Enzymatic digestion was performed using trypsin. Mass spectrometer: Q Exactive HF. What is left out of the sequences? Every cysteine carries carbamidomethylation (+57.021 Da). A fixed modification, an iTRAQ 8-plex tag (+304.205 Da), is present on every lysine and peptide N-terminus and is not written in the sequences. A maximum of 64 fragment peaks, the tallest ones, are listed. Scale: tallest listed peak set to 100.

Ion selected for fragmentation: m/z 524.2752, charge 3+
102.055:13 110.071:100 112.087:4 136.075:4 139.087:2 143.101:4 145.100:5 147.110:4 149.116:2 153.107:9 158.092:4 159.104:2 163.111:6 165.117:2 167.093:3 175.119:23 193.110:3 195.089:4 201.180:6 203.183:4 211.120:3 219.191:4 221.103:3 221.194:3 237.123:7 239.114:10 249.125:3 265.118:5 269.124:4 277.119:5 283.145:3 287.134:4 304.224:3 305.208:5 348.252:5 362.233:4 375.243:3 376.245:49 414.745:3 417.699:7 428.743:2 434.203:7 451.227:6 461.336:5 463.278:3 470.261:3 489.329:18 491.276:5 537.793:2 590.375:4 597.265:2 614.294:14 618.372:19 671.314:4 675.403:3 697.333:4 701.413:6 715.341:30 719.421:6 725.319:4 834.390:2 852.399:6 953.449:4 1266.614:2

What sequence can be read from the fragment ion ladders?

Precursor (3+) at m/z 524.2752: neutral mass 1569.804 Da.

Take water plus a proton (19.018) as the start and read the y series from the C-terminus:
y1 175.119: +156.101 = R
y3 451.227: +276.108 = a gap, perhaps E + F
y4 614.294: +163.067 = Y
y5 715.341: +101.047 = T
y6 852.399: +137.058 = H
y7 953.449: +101.050 = T
The gap from the last y ion to the whole peptide (MH+) is 617.36, which corresponds to residues left unassigned

Reading from the N-terminal end, the b series starts at a proton (1.007):
b1 376.245: +375.238 = A with the terminal +304.21
b2 489.329: +113.084 = L/I
b3 618.372: +129.043 = E
b4 719.421: +101.049 = T

Putting the steps together: ALETHTY(276.108 Da)R. This is not a full sequence. I and L are not distinguished.

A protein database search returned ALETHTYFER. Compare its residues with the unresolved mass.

Gap 276.108 -> FE (276.111)
The whole peptide comes to 1569.809 Da, against 1569.804 measured.

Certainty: confident, 99%
Annotation: 175.12 [y1 +R] | 451.23 [y3 +FE] | 614.29 [y4 +Y] | 715.34 [y5 +T] | 852.40 [y6 +H] | 953.45 [y7 +T] | 376.25 [b1 +A] | 489.33 [b2 +L] | 618.37 [b3 +E] | 719.42 [b4 +T] | 428.74 [b5++ +H] | 158.09 [y1-NH3] | 287.13 [y2-NH3] | 434.20 [y3-NH3] | 597.27 [y4-NH3] | 697.33 [y5-H2O] | 834.39 [y6-H2O] | 417.70 [y6-H2O++] | 701.41 [b4-H2O] | 470.26 [b6-H2O++] | 348.25 [a1] | 461.34 [a2] | 590.38 [a3] | 211.12 [internal TH-CO] | 221.10 [internal TH-H2O] | 237.12 [internal TY-CO] | 239.11 [internal TH] | 249.13 [internal FE-CO] | 265.12 [internal TY] | 277.12 [internal FE] | 102.06 [immonium E] | 110.07 [immonium H] | 112.09 [immonium R-NH3] | 136.08 [immonium Y]